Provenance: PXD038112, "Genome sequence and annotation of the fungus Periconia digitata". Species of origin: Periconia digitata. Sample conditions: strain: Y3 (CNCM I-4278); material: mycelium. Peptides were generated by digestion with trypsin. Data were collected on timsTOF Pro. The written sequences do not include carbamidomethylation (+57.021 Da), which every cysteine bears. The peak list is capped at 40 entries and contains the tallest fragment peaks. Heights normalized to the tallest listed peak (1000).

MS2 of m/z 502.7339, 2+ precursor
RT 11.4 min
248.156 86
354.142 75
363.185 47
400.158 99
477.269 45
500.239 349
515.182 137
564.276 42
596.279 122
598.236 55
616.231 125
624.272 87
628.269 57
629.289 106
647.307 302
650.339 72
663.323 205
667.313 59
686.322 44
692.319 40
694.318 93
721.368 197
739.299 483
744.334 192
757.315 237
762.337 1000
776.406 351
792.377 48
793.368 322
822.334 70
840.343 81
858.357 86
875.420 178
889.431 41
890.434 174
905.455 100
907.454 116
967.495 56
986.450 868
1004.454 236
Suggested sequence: ELDFHDTK
Probability correct: 99%
Not ruled out: nothing close
Calculated mass: 1003.4611 Da
Backbone bonds with an ion: 7 of 7
From protein: Uncharacterized protein (PDIGIT_LOCUS8828, A0A9W4UK71)
Species: Periconia digitata
Neutral mass: 1003.453 Da
Explained peaks: 248.16 (y2 +TK), 363.19 (y3 +D), 500.24 (y4 +H), 647.31 (y5 +F), 762.34 (y6 +D), 875.42 (y7 +L), 757.32 (b6), 858.36 (b7 +T), 629.29 (y5-H2O), 744.33 (y6-H2O), 624.27 (b5-H2O), 739.30 (b6-H2O), 840.34 (b7-H2O), 400.16 (DFH internal), 515.18 (DFHD internal)